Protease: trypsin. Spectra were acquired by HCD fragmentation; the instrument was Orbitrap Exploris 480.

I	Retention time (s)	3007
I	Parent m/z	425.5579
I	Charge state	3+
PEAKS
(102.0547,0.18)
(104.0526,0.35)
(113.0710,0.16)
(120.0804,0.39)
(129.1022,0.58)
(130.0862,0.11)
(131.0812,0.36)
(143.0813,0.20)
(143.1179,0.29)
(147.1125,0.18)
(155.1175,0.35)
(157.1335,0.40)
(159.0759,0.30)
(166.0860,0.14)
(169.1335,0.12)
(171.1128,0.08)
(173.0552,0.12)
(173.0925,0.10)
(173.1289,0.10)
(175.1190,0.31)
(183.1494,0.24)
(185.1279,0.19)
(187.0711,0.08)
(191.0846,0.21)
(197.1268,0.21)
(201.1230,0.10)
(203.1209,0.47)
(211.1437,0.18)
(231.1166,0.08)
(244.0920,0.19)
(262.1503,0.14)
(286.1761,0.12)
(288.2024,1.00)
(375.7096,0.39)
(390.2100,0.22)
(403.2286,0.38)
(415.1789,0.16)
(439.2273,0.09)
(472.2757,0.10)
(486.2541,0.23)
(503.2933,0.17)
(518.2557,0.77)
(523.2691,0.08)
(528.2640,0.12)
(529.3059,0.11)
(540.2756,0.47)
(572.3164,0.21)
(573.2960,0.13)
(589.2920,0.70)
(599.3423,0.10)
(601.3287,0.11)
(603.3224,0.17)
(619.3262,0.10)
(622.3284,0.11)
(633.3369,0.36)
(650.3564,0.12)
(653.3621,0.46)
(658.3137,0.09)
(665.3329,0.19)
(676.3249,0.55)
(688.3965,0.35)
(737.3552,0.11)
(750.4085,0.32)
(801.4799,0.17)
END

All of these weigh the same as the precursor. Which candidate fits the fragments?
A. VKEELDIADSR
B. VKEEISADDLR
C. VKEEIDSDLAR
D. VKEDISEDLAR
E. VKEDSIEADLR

Candidate B: VKEEISADDLR. How many b and y ions match? 5 for A, 8 for B, 4 for C, 1 for D and 3 for E.

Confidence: confident
Ions assigned: y2 (288.20) | y4 (518.26) | y5 (589.29) | y6 (676.32) | y3 (403.23) | y1 (175.12) | b4 (486.25) | b2-NH3 (211.14) | immonium E (102.05) | internal-ADDL (415.18) | b5 (599.34) | y6-H2O (658.31)
Apparently also in the isolation window: VPLTTYR, charge 2, m/z 425.24; its peaks: b2 (197.13) | y3 (439.23) | y4 (540.28) | y5 (653.36) | y6 (750.41)